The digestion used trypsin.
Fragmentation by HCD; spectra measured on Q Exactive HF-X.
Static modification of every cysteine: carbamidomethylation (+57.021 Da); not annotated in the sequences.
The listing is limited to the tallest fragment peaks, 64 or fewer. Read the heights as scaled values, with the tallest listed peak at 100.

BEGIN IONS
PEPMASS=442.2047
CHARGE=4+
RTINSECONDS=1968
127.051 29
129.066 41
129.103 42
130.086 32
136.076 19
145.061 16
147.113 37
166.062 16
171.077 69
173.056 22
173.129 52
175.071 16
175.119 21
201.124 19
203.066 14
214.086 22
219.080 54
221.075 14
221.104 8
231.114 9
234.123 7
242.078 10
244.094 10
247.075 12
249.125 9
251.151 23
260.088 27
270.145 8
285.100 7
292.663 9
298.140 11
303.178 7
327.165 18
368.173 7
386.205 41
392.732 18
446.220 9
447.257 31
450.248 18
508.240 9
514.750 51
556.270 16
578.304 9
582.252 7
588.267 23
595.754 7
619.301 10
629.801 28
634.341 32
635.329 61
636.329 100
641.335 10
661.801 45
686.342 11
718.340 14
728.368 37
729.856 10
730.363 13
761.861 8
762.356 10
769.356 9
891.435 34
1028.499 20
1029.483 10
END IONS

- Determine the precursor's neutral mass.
  1764.790 Da; that is (m/z − 1.00728) times 4.

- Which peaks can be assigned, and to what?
  147.113 is y1; 447.257 is y5; 292.663 is y6²⁺; 641.335 is y7; 728.368 is y8; 891.435 is y9; 446.220 is y9²⁺; 1028.499 is y10; 514.750 is y10²⁺; 588.267 is y11²⁺; 661.801 is y12²⁺; 718.340 is y13²⁺; 761.861 is y14²⁺; 508.240 is y14³⁺; 129.066 is b2; 244.094 is b3; 129.103 is y1-H2O; 130.086 is y1-NH3; 556.270 is y11-CH4SO²⁺; 629.801 is y12-CH4SO²⁺; 686.342 is y13-CH4SO²⁺; 729.856 is y14-CH4SO²⁺; 242.078 is internal-GDS-H2O; 260.088 is internal-GDS; 136.076 is Imm-Y; 730.363 is y14-CH4SO²⁺+i; 762.356 is y14²⁺+i

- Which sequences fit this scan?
  #1 AGDSLFM[Oxidation]HYSGHGGSVK, 99%

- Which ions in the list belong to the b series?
  b2 and b3.

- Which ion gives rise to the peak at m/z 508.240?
  That's y14³⁺ at m/z 508.240, in other words the last 14 residues (SLFMHYSGHGGSVK), charge 3+.